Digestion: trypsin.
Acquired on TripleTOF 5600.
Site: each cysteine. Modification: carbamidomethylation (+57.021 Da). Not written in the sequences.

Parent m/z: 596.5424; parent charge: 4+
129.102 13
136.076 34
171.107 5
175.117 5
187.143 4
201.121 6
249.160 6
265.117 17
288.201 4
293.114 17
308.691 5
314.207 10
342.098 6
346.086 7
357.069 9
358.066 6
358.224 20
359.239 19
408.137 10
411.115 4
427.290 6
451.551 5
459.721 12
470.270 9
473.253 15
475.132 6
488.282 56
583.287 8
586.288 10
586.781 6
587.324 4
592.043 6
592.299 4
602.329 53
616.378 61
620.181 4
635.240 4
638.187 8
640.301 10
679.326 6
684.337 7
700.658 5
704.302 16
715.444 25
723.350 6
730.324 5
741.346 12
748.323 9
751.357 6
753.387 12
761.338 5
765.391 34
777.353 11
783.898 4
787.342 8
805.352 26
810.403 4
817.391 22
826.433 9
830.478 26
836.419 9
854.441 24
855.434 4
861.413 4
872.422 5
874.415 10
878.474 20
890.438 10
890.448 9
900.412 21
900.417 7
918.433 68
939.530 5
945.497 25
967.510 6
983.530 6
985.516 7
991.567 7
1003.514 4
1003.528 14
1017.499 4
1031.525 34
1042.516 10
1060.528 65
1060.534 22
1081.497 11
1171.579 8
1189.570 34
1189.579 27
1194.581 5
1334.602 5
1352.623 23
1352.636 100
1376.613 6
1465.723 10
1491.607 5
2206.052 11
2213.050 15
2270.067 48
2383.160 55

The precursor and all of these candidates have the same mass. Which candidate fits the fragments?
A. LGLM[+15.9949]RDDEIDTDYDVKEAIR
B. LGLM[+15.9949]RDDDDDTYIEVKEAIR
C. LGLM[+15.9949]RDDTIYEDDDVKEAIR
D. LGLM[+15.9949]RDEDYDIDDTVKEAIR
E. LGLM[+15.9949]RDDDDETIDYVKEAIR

LGLM[+15.9949]RDDTIYEDDDVKEAIR, option C.

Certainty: confident
Peak identities: 136.076: immonium Y, 175.117: y1, 265.117: int YE-CO, 288.201: y2, 293.114: int YE, 308.691: y5 2+, 346.086: int DDD, 358.224: y6 2+, 359.239: y3, 451.551: y11 3+, 459.721: b8 2+, 470.270: y4-H2O, 473.253: y8 2+, 475.132: int EDDD, 488.282: y4, 586.288: y10-H2O 2+, 586.781: y10-NH3 2+, 587.324: b5, 592.043: parent-H2O 4+, 616.378: y5, 684.337: b6-H2O, 700.658: y17 3+, 715.444: y6, 753.387: b7-CH4SO, 777.353: b13 2+, 783.898: y13 2+, 817.391: b7, 830.478: y7, 854.441: b8-CH4SO, 890.438: a8, 900.417: b8-H2O, 918.433: b8, 945.497: y8, 1003.528: a9, 1031.525: b9, 1042.516: y9-H2O, 1060.528: y9, 1171.579: y10-H2O, 1189.570: y10, 1194.581: b10, 1334.602: y11-H2O, 1352.636: y11, 1465.723: y12, 2206.052: y19-CH4SO, 2213.050: y18, 2270.067: y19